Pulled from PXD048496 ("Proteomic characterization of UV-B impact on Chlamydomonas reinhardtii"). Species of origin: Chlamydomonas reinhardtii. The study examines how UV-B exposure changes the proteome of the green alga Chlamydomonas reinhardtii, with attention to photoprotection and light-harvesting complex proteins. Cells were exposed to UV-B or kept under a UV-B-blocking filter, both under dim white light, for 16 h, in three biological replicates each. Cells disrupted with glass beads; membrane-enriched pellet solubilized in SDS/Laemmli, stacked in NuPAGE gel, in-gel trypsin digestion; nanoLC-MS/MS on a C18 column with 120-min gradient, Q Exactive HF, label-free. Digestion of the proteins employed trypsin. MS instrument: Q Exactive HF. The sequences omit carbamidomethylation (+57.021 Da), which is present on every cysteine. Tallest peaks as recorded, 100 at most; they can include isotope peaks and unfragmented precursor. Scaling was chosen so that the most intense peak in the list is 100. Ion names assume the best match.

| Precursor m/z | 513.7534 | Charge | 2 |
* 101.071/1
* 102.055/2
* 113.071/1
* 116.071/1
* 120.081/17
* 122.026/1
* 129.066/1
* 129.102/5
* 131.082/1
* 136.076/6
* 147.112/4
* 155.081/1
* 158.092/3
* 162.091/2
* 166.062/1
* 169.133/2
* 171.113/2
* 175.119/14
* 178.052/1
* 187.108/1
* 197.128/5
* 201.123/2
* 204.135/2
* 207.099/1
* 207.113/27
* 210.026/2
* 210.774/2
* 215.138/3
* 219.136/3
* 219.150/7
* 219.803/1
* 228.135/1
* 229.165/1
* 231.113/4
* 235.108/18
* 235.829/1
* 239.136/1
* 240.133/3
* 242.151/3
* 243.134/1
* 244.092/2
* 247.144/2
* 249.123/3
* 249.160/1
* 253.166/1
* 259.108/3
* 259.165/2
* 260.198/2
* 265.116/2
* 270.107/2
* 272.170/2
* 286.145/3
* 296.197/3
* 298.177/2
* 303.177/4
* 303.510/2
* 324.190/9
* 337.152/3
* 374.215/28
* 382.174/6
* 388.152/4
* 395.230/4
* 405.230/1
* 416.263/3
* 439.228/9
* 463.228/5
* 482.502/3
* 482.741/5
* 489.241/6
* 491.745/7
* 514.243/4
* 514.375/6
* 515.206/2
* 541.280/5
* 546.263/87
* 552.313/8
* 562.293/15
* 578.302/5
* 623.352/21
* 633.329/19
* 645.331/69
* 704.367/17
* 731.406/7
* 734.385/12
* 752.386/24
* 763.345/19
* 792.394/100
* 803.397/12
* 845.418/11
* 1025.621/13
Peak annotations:
y1: 175.119
y3: 303.177
y4: 374.215
y5: 489.241
y6: 546.263
y7: 645.331
y8: 792.394
b2: 235.108
b3: 382.174
y1-NH3: 158.092
a2: 207.113
int(AG-CO): 101.071
int(AG): 129.066
int(FV-CO): 219.150
int(GDA): 244.092
int(FV): 247.144
Imm-F: 120.081
Possible sequences:
* SFFVGDAAGR [0.99]
Modifications: none | Molecular formula: C46H67N13O14 | Calculated mass: 1025.4930 Da | Share of listed intensity explained: 53% | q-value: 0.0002 | Organism: Chlamydomonas reinhardtii | Measured neutral mass: 1025.492 Da | Residues the ladder does not order: S1-F2, A8-G9